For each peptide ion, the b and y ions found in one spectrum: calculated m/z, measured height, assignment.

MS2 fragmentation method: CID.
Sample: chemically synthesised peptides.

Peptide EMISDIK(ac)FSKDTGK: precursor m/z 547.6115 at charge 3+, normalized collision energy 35
318.172,"10" y6^2+;
391.706,"40" y7^2+;
420.209,"20" y4;
461.206,"240" b4;
476.759,"80" y8^2+;
533.301,"120" y9^2+;
590.814,"170" y10^2+;
634.330,"1000" y11^2+;
635.336,"20" y6;
690.872,"210" y12^2+

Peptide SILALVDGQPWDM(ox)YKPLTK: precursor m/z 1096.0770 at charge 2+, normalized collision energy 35
385.245,"70" b4;
458.297,"372" y4;
498.329,"140" b5;
586.392,"70" y5;
597.397,"116" b6;
712.424,"116" b7;
740.369,"47" y12^2+;
749.456,"47" y6;
769.445,"70" b8;
797.882,"23" y13^2+;
847.416,"47" y14^2+;
896.491,"326" y7;
897.504,"349" b9;
903.958,"116" y15^2+;
939.477,"116" y16^2+;
996.019,"70" y17^2+;
1011.518,"116" y8;
1023.024,"70" b18^2+;
1052.561,"70" y18^2+;
1180.636,"47" b11;
1197.597,"23" y9;
1294.650,"1000" y10;
1295.663,"768" b12;
1422.709,"47" y11;
1442.698,"23" b13;
1479.730,"604" y12;
1594.757,"256" y13;
1605.762,"47" b14;
1693.825,"116" y14;
1733.857,"140" b15;
1806.909,"23" y15

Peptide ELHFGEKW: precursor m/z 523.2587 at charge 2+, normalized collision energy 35
205.097,"380" y1;
243.134,"50" b2;
333.192,"210" y2;
380.193,"280" b3;
402.195,"1000" y6^2+;
421.214,"120" b7^2+;
458.737,"290" y7^2+;
462.235,"90" y3;
527.261,"40" b4;
584.283,"40" b5;
666.325,"600" y5;
713.325,"180" b6;
803.383,"280" y6;
841.420,"460" b7;
916.468,"50" y7

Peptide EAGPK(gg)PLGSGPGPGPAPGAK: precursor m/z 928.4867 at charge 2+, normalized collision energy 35
355.161,"10" b4;
372.224,"170" y4;
443.261,"10" y5;
453.246,"20" y11^2+;
540.314,"30" y6;
597.299,"150" b5;
694.352,"110" b6;
751.410,"80" y9;
791.405,"10" b17^2+;
799.936,"370" y17^2+;
807.436,"80" b7;
819.915,"40" b18^2+;
828.447,"600" y18^2+;
848.462,"160" y10;
855.434,"50" b19^2+;
864.457,"90" b8;
905.484,"230" y11;
951.489,"40" b9;
992.516,"100" y12;
1008.511,"50" b10;
1049.537,"330" y13;
1162.585,"60" b12;
1259.638,"1000" b13;
1484.749,"100" b16

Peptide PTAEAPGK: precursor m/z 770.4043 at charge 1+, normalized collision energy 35
270.145,"60" b3;
301.187,"960" y3;
372.224,"500" y4;
399.187,"170" b4;
470.225,"1000" b5;
501.267,"100" y5;
567.277,"120" b6;
572.304,"140" y6;
624.299,"110" b7;
673.352,"50" y7

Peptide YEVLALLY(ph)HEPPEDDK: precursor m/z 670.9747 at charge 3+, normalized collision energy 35
262.140,"20" y2;
293.113,"170" b2;
350.661,"10" y6^2+;
392.182,"70" b3;
483.712,"20" y8^2+;
505.266,"30" b4;
506.209,"10" y4;
576.303,"30" b5;
591.783,"20" b9^2+;
603.262,"30" y5;
605.227,"70" y9^2+;
656.305,"60" b10^2+;
661.769,"270" y10^2+;
689.387,"30" b6;
700.315,"60" y6;
704.831,"10" b11^2+;
718.311,"130" y11^2+;
753.829,"210" y12^2+;
802.471,"20" b7;
810.371,"420" y13^2+;
817.879,"10" b13^2+;
859.905,"1000" y14^2+;
875.392,"40" b14^2+;
924.427,"80" y15^2+;
932.906,"30" b15^2+;
966.416,"20" y8

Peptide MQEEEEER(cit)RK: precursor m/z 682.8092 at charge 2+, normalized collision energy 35
260.106,"670" b2;
389.149,"960" b3;
424.217,"60" y6^2+;
460.299,"840" y3;
488.738,"110" y7^2+;
518.192,"340" b4;
531.706,"350" b8^2+;
553.260,"880" y8^2+;
589.342,"700" y4;
609.756,"260" b9^2+;
617.289,"250" y9^2+;
647.234,"530" b5;
718.384,"510" y5;
776.277,"250" b6;
847.427,"650" y6;
905.319,"510" b7;
976.469,"670" y7;
1062.404,"490" b8;
1105.512,"1000" y8;
1218.505,"420" b9

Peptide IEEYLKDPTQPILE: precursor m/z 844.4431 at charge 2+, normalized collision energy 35
261.145,"40" y2;
372.177,"60" b3;
446.227,"20" b7^2+;
471.281,"630" y4;
535.240,"90" b4;
545.277,"40" b9^2+;
577.327,"40" y10^2+;
599.340,"70" y5;
609.306,"40" b10^2+;
648.324,"270" b5;
657.832,"80" b11^2+;
658.858,"80" y11^2+;
700.388,"160" y6;
714.374,"400" b12^2+;
723.380,"120" y12^2+;
770.917,"960" b13^2+;
776.419,"170" b6;
787.901,"90" y13^2+;
797.440,"290" y7;
891.446,"170" b7;
912.467,"290" y8;
988.499,"30" b8;
1040.562,"290" y9;
1089.546,"60" b9;
1153.646,"90" y10;
1217.605,"1000" b10;
1314.658,"20" b11;
1316.710,"50" y11;
1427.742,"90" b12;
1445.752,"40" y12

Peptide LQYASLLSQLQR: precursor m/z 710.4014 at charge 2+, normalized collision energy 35
242.150,"160" b2;
303.178,"70" y2;
405.213,"150" b3;
416.262,"130" y3;
476.250,"120" b4;
508.298,"20" y9^2+;
544.320,"180" y4;
563.282,"110" b5;
589.830,"350" y10^2+;
631.352,"900" y5;
653.859,"70" y11^2+;
676.366,"280" b6;
744.436,"1000" y6;
789.451,"250" b7;
857.520,"420" y7;
876.483,"80" b8;
944.552,"630" y8;
1004.541,"90" b9;
1015.589,"400" y9;
1117.625,"110" b10;
1178.653,"750" y10;
1245.684,"120" b11

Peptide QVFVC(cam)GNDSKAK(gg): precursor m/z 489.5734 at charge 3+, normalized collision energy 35
228.134,"120" b2;
261.156,"240" y1;
274.164,"140" y4^2+;
332.193,"540" y2;
375.203,"80" b3;
388.698,"230" y6^2+;
417.209,"910" y7^2+;
460.288,"380" y3;
474.271,"290" b4;
497.225,"730" y8^2+;
546.759,"540" y9^2+;
547.320,"1000" y4;
568.264,"20" b10^2+;
603.782,"110" b11^2+;
620.293,"530" y10^2+;
634.302,"180" b5;
662.347,"620" y5;
669.827,"40" y11^2+;
691.323,"60" b6;
776.390,"80" y6;
805.366,"20" b7;
833.411,"110" y7;
920.393,"20" b8;
993.442,"20" y8;
1007.425,"10" b9

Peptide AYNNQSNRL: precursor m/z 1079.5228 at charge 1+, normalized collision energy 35
402.246,"71" y3;
463.194,"71" b4;
489.278,"71" y4;
591.252,"214" b5;
617.337,"214" y5;
731.379,"214" y6;
845.422,"143" y7;
948.428,"1000" b8